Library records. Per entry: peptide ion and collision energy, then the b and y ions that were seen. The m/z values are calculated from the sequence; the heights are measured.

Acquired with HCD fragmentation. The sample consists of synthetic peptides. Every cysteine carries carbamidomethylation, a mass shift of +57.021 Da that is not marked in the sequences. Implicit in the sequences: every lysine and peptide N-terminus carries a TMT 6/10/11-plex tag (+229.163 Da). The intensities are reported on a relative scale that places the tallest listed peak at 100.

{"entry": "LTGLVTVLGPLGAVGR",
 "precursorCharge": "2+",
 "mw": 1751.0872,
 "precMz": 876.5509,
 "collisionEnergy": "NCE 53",
 "Mz": [175.119, 232.140, 331.209, 343.254, 402.246, 444.302, 459.267, 501.323, 572.352, 614.407, 669.404, 713.476, 726.426, 814.524, 839.510, 913.592, 938.578],
 "intensity": [48, 15, 8, 80, 7, 46, 13, 100, 2, 88, 7, 37, 7, 25, 4, 4, 2],
 "ion": ["y1", "y2", "y3", "b1", "y4", "b2", "y5", "b3", "y6", "b4", "y7", "b5", "y8", "b6", "y9", "b7", "y10"]}

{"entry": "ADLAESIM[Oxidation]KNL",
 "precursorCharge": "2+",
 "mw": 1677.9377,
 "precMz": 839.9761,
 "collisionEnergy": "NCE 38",
 "Mz": [301.207, 416.234, 529.318, 600.355, 603.403, 717.407, 729.398, 750.438, 774.429, 816.430, 863.522, 929.514, 950.554, 1076.550, 1150.634, 1263.718],
 "intensity": [25, 100, 29, 28, 19, 5, 34, 4, 4, 29, 1, 14, 3, 1, 2, 2],
 "ion": ["b1", "b2", "b3", "b4", "y3", "b9^2", "b5", "y4", "b10^2", "b6", "y5", "b7", "y6", "b8", "y8", "y9"]}

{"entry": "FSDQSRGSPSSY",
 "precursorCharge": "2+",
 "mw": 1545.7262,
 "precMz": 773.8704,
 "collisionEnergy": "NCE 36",
 "Mz": [182.081, 269.113, 356.145, 377.239, 453.198, 464.271, 475.748, 504.259, 540.230, 547.775, 579.298, 597.251, 639.817, 683.333, 707.356, 753.353, 794.388, 840.385, 968.443, 1083.470, 1094.543, 1170.502],
 "intensity": [12, 16, 5, 26, 36, 13, 20, 8, 5, 14, 100, 2, 15, 24, 26, 6, 18, 9, 79, 10, 3, 35],
 "ion": ["y1", "y2", "y3", "b1", "y4", "b2", "b6^2", "b7^2", "y5", "b8^2", "b3", "y6", "b10^2", "b11^2", "b4", "y7", "b5", "y8", "y9", "y10", "b8", "y11"]}

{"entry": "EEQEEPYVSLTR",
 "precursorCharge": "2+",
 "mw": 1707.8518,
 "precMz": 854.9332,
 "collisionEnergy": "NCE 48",
 "Mz": [175.119, 276.167, 359.213, 389.251, 476.283, 488.255, 575.351, 616.314, 745.357, 835.467, 874.399, 964.510, 971.452, 1134.515],
 "intensity": [100, 17, 82, 11, 17, 79, 8, 69, 81, 35, 71, 5, 9, 7],
 "ion": ["y1", "y2", "b1", "y3", "y4", "b2", "y5", "b3", "b4", "y7", "b5", "y8", "b6", "b7"]}

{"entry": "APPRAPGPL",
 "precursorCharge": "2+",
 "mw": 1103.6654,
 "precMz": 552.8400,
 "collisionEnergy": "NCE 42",
 "Mz": [229.155, 286.176, 301.207, 326.211, 361.729, 383.229, 398.260, 402.740, 438.766, 454.266, 487.293, 610.367, 651.414, 707.420, 804.473, 876.525],
 "intensity": [90, 29, 100, 48, 6, 39, 18, 6, 6, 10, 3, 7, 3, 14, 70, 7],
 "ion": ["y2", "y3", "b1", "b4^2", "b5^2", "y4", "b2", "y8^2", "b7^2", "y5", "b8^2", "y6", "b4", "y7", "y8", "b7"]}

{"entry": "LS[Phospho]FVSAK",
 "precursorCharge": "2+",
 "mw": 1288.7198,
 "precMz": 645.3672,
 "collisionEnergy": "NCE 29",
 "Mz": [343.254, 376.276, 447.313, 510.253, 534.345, 633.413, 657.321, 756.389, 780.482, 947.480],
 "intensity": [75, 40, 37, 44, 87, 65, 8, 33, 100, 10],
 "ion": ["b1", "y1", "y2", "b2", "y3", "y4", "b3", "b4", "y5", "y6"]}

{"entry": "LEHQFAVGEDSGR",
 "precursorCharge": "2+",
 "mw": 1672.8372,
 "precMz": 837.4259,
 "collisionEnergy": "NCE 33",
 "Mz": [175.119, 232.140, 319.172, 343.254, 434.199, 472.297, 478.264, 609.356, 620.263, 620.830, 678.343, 719.332, 737.414, 790.369, 884.483, 937.437, 955.520, 1054.588, 1065.496, 1202.555, 1240.652, 1331.597, 1355.679],
 "intensity": [22, 4, 100, 29, 18, 52, 25, 28, 16, 4, 4, 14, 33, 19, 17, 35, 27, 18, 18, 41, 5, 26, 33],
 "ion": ["y1", "y2", "y3", "b1", "y4", "b2", "b6^2", "b3", "y6", "b9^2", "b10^2", "y7", "b4", "y8", "b5", "y9", "b6", "b7", "y10", "y11", "b9", "y12", "b10"]}